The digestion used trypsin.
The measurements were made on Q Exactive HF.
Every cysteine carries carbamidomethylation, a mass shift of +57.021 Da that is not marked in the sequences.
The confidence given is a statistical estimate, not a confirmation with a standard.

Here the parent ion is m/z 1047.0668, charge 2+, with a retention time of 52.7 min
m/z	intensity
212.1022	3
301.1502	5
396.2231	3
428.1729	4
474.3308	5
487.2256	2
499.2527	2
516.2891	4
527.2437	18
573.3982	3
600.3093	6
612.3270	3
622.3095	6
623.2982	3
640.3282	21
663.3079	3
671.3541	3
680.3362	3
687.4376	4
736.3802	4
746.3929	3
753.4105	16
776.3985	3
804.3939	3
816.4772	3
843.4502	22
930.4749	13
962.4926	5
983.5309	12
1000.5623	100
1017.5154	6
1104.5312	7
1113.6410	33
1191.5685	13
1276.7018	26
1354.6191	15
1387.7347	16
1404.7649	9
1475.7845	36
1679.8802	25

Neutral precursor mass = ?
The calculation (m/z − 1.00728) × 2 returns 2092.119 Da.

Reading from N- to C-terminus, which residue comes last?
K = lysine.

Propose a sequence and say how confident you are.
  GTAALGFAQYLPSENVLITK [99%]

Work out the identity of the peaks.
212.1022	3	b3-H2O
301.1502	5	b4
396.2231	3	b5-H2O
428.1729	4	internal PSEN
474.3308	5	y4
487.2256	2	?
499.2527	2	?
516.2891	4	?
527.2437	18	internal PSENV
573.3982	3	y5
600.3093	6	b7-H2O
612.3270	3	?
622.3095	6	?
623.2982	3	?
640.3282	21	internal PSENVL
663.3079	3	?
671.3541	3	b8-H2O
680.3362	3	?
687.4376	4	y6
736.3802	4	?
746.3929	3	?
753.4105	16	?
776.3985	3	?
804.3939	3	?
816.4772	3	y7
843.4502	22	?
930.4749	13	?
962.4926	5	?
983.5309	12	y9-NH3
1000.5623	100	y9
1017.5154	6	?
1104.5312	7	?
1113.6410	33	y10
1191.5685	13	?
1276.7018	26	y11
1354.6191	15	?
1387.7347	16	y12-NH3
1404.7649	9	y12
1475.7845	36	y13
1679.8802	25	y15

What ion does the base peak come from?
m/z 1000.5623 is labelled y9, which refers to the last 9 residues (PSENVLITK), charge 1+.

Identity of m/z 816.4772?
Ion: y7. m/z: 816.4772. Corresponds to the last 7 residues (ENVLITK), charge 1+.